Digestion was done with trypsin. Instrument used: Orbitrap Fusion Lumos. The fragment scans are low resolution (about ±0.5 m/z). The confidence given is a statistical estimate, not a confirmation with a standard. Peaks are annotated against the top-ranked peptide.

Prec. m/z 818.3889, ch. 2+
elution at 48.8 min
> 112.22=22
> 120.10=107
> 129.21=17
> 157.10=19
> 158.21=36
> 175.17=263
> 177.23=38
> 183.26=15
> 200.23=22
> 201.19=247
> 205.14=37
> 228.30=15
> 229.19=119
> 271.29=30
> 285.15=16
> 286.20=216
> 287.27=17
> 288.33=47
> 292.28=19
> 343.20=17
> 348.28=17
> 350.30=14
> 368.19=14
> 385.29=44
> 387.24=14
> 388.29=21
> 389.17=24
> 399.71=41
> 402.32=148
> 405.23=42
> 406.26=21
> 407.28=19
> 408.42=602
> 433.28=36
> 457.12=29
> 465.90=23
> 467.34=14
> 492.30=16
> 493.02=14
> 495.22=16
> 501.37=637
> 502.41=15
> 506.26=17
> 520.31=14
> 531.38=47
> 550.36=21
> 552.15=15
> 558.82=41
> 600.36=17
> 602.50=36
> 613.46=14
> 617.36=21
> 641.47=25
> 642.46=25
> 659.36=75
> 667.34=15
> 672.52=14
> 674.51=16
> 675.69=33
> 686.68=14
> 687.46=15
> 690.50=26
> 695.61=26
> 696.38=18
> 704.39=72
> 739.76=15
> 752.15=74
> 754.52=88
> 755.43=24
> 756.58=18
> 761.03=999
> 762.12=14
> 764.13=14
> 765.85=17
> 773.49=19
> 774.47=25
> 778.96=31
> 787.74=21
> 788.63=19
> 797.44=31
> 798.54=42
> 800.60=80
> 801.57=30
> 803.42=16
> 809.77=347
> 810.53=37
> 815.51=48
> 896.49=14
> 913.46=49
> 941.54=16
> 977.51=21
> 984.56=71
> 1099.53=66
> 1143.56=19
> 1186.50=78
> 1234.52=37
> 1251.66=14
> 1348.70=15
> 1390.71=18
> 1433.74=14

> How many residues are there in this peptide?
14 residues in total.

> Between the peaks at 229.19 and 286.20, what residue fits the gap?
Gap: 57.01 | Match: glycine (G) | Residue mass: 57.02

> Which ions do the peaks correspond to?
ion	m/z
y13++	761.03
y8++	501.37
parent-H2O++	809.77
y1	175.17
a2	201.19
b3	286.20
y3	402.32
b2	229.19
immonium F	120.10
y5	659.36
y12++	704.39
y8-NH3	984.56
y9-NH3	1099.53
y7-NH3	913.46
y6	815.51
y2	288.33
y4	531.38
y3-NH3	385.29
a4	405.23
y6-NH3	798.54
y9++	558.82
b11	1234.52
y1-NH3	158.21
b4	433.28
y10++	602.50
y6-H2O	797.44
y2-NH3	271.29
y5-H2O	641.47
y7++	465.90
b6-H2O	617.36
b9	977.51

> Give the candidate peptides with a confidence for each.
* DLGFSDADRQENIR [99%]

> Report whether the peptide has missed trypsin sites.
The chain stayed uncut after R9, which makes 1.

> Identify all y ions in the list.
y1, y2, y3, y4, y5, y6, y7, y8, y9, y10, y12 and y13.